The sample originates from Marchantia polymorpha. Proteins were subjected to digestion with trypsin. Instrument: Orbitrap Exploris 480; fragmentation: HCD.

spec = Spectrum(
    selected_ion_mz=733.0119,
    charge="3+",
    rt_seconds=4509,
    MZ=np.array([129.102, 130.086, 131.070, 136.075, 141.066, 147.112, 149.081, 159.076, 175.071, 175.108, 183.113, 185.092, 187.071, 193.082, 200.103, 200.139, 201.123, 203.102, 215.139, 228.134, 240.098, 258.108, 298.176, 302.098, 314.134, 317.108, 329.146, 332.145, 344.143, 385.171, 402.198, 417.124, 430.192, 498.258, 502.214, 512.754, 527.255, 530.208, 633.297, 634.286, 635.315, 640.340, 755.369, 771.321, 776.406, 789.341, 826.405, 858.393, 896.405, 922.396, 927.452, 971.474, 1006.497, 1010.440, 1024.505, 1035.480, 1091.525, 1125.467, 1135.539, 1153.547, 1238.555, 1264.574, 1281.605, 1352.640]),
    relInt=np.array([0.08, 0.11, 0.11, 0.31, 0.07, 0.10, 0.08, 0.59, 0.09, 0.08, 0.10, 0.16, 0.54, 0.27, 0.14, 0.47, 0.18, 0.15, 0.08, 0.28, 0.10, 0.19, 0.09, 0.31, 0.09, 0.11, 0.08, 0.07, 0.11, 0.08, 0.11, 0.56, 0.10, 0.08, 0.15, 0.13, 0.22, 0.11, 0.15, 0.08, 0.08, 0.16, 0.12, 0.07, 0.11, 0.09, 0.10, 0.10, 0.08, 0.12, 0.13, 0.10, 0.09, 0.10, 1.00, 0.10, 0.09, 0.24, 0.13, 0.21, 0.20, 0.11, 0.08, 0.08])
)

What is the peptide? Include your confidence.
DADDILTTAQEPTADLHQDK
ID confidence: very strong, 99%
Lower-ranked matches: n/a

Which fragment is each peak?
147.11 -> y1 | 527.26 -> y4 | 640.34 -> y5 | 755.37 -> y6 | 826.41 -> y7 | 927.45 -> y8 | 1024.51 -> y9 | 512.75 -> y9^2 | 1153.55 -> y10 | 1281.61 -> y11 | 1352.64 -> y12 | 187.07 -> b2 | 302.10 -> b3 | 417.12 -> b4 | 530.21 -> b5 | 129.10 -> y1-18 | 130.09 -> y1-17 | 1006.50 -> y9-18 | 1135.54 -> y10-18 | 1264.57 -> y11-17 | 159.08 -> a2 | 502.21 -> a5 | 175.11 -> internal-TT-28 | 185.09 -> internal-TT-18 | 200.10 -> internal-AQ | 203.10 -> internal-TT | 215.14 -> internal-LT | 240.10 -> internal-QE-18 | 258.11 -> internal-QE | 329.15 -> internal-AQE | 344.14 -> internal-DDI | 385.17 -> internal-PTAD | 402.20 -> internal-TTAQ | 430.19 -> internal-TAQE | 498.26 -> internal-PTADL | 635.32 -> internal-PTADLH

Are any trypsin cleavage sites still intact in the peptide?
Missed cleavages: none.

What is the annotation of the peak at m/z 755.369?
The signal at m/z 755.369 corresponds to y6, namely the last 6 residues (DLHQDK), charge 1+.